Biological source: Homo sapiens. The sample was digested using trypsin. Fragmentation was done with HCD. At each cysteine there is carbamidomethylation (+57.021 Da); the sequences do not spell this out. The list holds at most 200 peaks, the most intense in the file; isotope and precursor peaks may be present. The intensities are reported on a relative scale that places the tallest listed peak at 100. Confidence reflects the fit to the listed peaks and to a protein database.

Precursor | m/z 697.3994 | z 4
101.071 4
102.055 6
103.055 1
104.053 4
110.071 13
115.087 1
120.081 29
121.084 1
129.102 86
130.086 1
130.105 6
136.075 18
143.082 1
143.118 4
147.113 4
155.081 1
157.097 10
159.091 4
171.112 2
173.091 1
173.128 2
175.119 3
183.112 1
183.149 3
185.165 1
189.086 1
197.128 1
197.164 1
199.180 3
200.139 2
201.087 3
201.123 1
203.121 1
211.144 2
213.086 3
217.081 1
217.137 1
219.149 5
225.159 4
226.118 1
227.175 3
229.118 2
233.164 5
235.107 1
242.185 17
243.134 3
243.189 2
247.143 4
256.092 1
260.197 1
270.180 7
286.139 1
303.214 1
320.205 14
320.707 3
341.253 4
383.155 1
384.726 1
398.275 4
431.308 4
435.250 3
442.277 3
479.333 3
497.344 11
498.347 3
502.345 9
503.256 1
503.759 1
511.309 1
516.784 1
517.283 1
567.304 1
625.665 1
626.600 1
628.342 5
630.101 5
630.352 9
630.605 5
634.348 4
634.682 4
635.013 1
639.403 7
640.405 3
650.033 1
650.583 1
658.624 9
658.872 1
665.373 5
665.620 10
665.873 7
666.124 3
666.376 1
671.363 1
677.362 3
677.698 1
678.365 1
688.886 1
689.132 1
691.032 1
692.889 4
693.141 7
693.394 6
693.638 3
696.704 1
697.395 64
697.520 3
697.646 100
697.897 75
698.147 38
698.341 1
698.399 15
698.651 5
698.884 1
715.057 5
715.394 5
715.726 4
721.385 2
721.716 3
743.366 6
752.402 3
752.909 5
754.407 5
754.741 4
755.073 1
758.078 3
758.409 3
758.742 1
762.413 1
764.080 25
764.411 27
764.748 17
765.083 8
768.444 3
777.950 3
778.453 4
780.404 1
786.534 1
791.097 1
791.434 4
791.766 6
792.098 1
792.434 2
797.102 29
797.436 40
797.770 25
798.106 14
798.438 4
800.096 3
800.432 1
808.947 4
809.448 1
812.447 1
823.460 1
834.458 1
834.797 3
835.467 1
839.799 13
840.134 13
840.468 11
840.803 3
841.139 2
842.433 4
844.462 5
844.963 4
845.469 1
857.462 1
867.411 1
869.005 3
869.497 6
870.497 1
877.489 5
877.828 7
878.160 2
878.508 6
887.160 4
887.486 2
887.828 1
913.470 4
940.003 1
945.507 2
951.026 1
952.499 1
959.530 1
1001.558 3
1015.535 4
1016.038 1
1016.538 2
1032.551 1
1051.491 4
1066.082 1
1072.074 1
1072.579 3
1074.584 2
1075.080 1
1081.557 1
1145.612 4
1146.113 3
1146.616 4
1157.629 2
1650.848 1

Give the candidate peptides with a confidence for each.
#1 GVLKVFLENVIRDAVTYTEHAKRK (confident)

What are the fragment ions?
y1 = 147.113; y2 = 303.214; y3 = 431.308; y4 = 502.345; y5 = 639.403; y5++ = 320.205; y6 = 768.444; y6++ = 384.726; y7 = 869.497; y7++ = 435.250; y8 = 1032.551; y8++ = 516.784; y9++ = 567.304; y14++ = 844.462; y16++ = 951.026; y16+++ = 634.348; y17++ = 1015.535; y17+++ = 677.362; y18++ = 1072.074; y18+++ = 715.057; y19++ = 1145.612; y19+++ = 764.080; y20+++ = 797.102; y21+++ = 839.799; y21++++ = 630.101; y22+++ = 877.489; b2 = 157.097; b3 = 270.180; b4 = 398.275; b5 = 497.344; b14++ = 777.950; b19++ = 1074.584; b20+++ = 762.413; y1-NH3 = 130.086; b5-H2O = 479.333; b16-H2O++ = 869.005; b18-NH3++ = 1001.558; b19-NH3++ = 1066.082; a2 = 129.102; a3 = 242.185; precursor-H2O++++ = 692.889; precursor-NH3++++ = 693.141; precursor++++ = 697.395; int. AV-CO = 143.118; int. AV = 171.112; int. VT-CO = 173.128; int. VT-H2O = 183.112; int. AK = 200.139; int. VT = 201.123; int. VF-CO = 219.149; int. LE = 243.134; int. VF = 247.143; int. DAV = 286.139; int. VLK = 341.253; immonium E = 102.055; immonium H = 110.071; immonium F = 120.081; immonium Y = 136.075; immonium F isotope = 121.084; a2 isotope = 130.105; a3 isotope = 243.189; y5++ isotope = 320.707; b5 isotope = 498.347; y8++ isotope = 517.283; y21++++ isotope = 630.352; y21++++ 2nd isotope = 630.605; y16+++ isotope = 634.682; y16+++ 2nd isotope = 635.013; y5 isotope = 640.405; y17+++ isotope = 677.698; precursor-NH3++++ isotope = 693.394; precursor++++ isotope = 697.646; precursor++++ 2nd isotope = 697.897; precursor++++ 3rd isotope = 698.147; y18+++ isotope = 715.394; y18+++ 2nd isotope = 715.726; y19+++ isotope = 764.411; y19+++ 2nd isotope = 764.748; y19+++ 3rd isotope = 765.083; b14++ isotope = 778.453; y20+++ isotope = 797.436; y20+++ 2nd isotope = 797.770; y20+++ 3rd isotope = 798.106; y21+++ isotope = 840.134; y21+++ 2nd isotope = 840.468; y21+++ 3rd isotope = 840.803; y14++ isotope = 844.963; y14++ 2nd isotope = 845.469; y7 isotope = 870.497; y22+++ isotope = 877.828; y22+++ 2nd isotope = 878.160; y17++ isotope = 1016.038; y17++ 2nd isotope = 1016.538; y18++ isotope = 1072.579; b19++ isotope = 1075.080; y19++ isotope = 1146.113; y19++ 2nd isotope = 1146.616